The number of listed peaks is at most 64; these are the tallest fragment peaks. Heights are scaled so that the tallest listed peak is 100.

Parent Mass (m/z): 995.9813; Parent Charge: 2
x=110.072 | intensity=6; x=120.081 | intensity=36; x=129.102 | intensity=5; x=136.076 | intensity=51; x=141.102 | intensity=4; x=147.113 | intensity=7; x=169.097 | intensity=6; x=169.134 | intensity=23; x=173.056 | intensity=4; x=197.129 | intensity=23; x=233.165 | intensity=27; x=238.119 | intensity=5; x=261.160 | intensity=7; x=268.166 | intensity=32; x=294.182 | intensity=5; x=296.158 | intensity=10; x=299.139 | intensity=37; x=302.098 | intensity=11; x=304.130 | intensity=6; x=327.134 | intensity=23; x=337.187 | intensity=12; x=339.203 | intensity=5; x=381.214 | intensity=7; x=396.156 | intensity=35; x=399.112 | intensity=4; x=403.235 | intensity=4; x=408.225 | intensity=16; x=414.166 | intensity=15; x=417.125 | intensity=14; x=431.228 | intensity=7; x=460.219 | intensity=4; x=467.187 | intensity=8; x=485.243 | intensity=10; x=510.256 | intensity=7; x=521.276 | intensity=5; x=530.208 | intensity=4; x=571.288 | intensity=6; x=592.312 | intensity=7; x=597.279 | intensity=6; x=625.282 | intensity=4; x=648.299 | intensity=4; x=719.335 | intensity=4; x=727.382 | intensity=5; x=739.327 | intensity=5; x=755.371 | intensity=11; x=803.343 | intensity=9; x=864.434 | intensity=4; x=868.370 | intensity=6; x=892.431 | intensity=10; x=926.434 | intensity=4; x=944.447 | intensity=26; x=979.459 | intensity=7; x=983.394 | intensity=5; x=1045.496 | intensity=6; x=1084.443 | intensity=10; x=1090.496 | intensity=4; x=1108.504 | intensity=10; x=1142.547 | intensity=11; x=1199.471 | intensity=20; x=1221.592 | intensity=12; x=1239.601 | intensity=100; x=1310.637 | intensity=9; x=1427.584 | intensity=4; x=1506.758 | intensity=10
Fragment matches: 110.072: imm. H, 136.076: imm. Y, 141.102: internal-AP-CO, 169.097: internal-AP, 169.134: internal-PV-CO, 197.129: internal-PV, 268.166: internal-APV, 299.139: a(2), 327.134: b(2), 339.203: internal-APVA, 396.156: b(3)-H2O, 414.166: b(3), 460.219: internal-PQAY, 521.276: internal-PPTPQ, 592.312: internal-PPTPQA, 597.279: internal-PQAYH, 648.299: y(5), 719.335: y(6), 926.434: y(8)-H2O, 944.447: y(8), 1045.496: y(9), 1142.547: y(10), 1221.592: y(11)-H2O, 1239.601: y(11), 1310.637: y(12), 1506.758: y(14)
Call: YYSAPVAPPTPQAYHSEL
Estimated confidence: very high
Other contenders: none found
Monoisotopic mass: 1989.9472 Da | Backbone bonds with an ion: 10 of 17 | Observed mass: 1989.948 Da

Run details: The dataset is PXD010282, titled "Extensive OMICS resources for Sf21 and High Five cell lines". The study's record names Spodoptera frugiperda and Trichoplusia ni. The proteins were cleaved with trypsin. Fragment peaks have been charge-reduced to 1+ wherever their charge could be determined.